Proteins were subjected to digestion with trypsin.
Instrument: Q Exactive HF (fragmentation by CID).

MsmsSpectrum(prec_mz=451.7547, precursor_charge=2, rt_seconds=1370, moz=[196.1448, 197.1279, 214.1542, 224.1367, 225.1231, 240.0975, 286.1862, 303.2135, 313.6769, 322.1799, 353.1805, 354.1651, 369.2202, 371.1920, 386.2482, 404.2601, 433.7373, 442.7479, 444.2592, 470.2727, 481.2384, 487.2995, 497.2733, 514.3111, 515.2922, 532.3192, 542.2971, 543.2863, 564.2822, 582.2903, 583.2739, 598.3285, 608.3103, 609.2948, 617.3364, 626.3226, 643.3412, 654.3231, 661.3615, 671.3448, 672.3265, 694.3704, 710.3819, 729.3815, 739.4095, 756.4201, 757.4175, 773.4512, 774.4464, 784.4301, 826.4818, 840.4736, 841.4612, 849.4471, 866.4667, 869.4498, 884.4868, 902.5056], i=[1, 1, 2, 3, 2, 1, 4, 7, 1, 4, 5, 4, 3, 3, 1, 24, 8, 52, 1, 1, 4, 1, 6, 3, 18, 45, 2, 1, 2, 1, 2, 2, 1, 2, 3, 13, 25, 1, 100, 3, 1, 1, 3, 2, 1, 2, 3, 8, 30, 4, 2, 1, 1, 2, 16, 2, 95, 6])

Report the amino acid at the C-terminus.
R (arginine).

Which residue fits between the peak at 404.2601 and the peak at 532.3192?
The gap comes to 128.0591. The residue that fits is glutamine (Q), residue mass 128.0586.

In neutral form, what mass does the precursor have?
901.495 Da = 2 × (m/z − 1.00728).

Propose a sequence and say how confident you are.
QLEQTKR [99%]

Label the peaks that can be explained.
303.21 (y(2)), 404.26 (y(3)), 532.32 (y(4)), 661.36 (y(5)), 774.45 (y(6)), 371.19 (b(3)), 286.19 (y(2)-NH3), 386.25 (y(3)-H2O), 514.31 (y(4)-H2O), 515.29 (y(4)-NH3), 322.18 (y(5)-H2O(2+)), 757.42 (y(6)-NH3), 224.14 (b(2)-H2O), 225.12 (b(2)-NH3), 353.18 (b(3)-H2O), 354.17 (b(3)-NH3), 481.24 (b(4)-H2O), 582.29 (b(5)-H2O), 583.27 (b(5)-NH3), 710.38 (b(6)-H2O), 214.15 (a(2)), 442.75 (prec-H2O(2+)), 902.51 (prec)

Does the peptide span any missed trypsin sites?
Missed after K6; count 1.

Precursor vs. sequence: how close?
Computed m/z 451.7563, giving -3.6 ppm error.